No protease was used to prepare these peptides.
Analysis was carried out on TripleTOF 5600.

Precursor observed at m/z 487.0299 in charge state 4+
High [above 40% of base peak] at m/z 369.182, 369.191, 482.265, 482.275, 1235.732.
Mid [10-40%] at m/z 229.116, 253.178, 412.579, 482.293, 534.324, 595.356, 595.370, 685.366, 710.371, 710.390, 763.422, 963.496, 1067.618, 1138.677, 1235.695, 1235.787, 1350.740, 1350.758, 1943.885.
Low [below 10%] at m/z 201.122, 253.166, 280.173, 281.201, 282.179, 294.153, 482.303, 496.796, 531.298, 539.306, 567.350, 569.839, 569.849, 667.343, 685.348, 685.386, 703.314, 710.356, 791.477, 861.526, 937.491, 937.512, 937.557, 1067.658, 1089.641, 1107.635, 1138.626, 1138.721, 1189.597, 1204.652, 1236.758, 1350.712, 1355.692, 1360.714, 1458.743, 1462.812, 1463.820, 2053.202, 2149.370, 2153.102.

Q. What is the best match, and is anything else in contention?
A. RPDIIDPAILRPGRLDQ
Reliability: 99%

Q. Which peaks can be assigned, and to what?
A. 201.12 -> internal DI-CO, 229.12 -> internal DI, 282.18 -> internal PAI, 369.19 -> b3, 412.58 -> y11+++, 482.28 -> b4, 531.30 -> y4, 534.32 -> y9++, 569.84 -> y10++, 595.36 -> b5, 667.34 -> y6-H2O, 685.37 -> y6, 710.39 -> b6, 937.51 -> y8-NH3, 1067.62 -> y9, 1138.68 -> y10, 1235.73 -> y11, 1350.74 -> y12, 1463.82 -> y13

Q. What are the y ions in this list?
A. y4, y6, y9, y10, y11, y12 and y13.